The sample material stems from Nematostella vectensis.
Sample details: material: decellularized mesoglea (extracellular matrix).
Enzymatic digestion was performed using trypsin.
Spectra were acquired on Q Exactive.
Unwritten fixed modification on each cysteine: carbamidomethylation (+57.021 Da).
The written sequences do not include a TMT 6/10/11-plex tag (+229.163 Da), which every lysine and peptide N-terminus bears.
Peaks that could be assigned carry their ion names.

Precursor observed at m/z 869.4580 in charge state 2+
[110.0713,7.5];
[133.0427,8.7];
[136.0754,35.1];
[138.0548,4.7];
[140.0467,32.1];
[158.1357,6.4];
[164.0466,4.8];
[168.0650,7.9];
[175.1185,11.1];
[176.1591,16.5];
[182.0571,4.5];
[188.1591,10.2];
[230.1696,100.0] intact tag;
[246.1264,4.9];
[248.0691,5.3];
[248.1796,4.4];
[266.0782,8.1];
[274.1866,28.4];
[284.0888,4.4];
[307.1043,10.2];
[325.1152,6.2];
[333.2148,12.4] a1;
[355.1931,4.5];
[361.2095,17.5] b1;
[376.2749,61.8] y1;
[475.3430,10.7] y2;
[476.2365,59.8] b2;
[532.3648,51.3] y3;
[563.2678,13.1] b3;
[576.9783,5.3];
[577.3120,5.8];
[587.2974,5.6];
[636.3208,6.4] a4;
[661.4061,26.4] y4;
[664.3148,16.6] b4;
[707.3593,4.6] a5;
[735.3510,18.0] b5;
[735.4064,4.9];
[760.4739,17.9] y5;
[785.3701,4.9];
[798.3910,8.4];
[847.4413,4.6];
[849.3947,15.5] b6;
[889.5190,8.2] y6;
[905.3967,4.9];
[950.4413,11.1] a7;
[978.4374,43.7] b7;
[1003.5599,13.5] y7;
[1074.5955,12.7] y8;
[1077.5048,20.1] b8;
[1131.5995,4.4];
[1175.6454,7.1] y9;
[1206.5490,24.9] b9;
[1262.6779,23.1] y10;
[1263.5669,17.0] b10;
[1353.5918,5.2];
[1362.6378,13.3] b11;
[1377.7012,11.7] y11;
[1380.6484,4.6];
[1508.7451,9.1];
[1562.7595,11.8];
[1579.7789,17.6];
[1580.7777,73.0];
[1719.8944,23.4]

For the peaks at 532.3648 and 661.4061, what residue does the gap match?
With a residue mass of 129.0426, glutamate (E) matches the gap of 129.0413.

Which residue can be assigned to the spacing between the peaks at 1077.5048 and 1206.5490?
That is a gap of 129.0442, so it matches glutamate (E) (residue mass 129.0426).

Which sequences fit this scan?
MDSTANEVEGVK 99%

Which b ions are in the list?
b1, b2, b3, b4, b5, b6, b7, b8, b9, b10 and b11.